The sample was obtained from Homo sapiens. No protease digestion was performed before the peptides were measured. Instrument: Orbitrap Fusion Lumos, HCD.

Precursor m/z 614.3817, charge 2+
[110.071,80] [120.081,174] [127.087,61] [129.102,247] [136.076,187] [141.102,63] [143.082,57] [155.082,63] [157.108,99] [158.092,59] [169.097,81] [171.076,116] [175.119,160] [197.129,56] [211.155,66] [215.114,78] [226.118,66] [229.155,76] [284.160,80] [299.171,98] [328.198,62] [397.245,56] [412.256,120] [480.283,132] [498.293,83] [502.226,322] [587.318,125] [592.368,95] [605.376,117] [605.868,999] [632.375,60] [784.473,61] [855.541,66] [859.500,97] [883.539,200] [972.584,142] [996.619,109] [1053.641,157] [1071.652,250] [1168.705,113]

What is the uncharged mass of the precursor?
Applying (m/z − 1.00728) × 2 yields 1226.749 Da.

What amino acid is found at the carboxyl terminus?
R, that is, arginine.

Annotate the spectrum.
175.119 -> y1, 632.375 -> y6, 859.500 -> y8, 972.584 -> y9, 1071.652 -> y10, 784.473 -> b7, 883.539 -> b8, 996.619 -> b9, 1053.641 -> b10, 157.108 -> y1-H2O, 158.092 -> y1-NH3, 215.114 -> y2-NH3, 328.198 -> y3-NH3, 855.541 -> a8, 605.376 -> precursor-H2O++, 605.868 -> precursor-NH3++

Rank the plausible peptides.
RVINITSVLGR [99%]

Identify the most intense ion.
The ion at m/z 605.868 is precursor-NH3++, corresponding to the whole peptide after loss of ammonia.

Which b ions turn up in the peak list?
b7, b8, b9 and b10.

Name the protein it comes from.
Retinol dehydrogenase 5 (RDH5, Q92781), residues 157 to 167.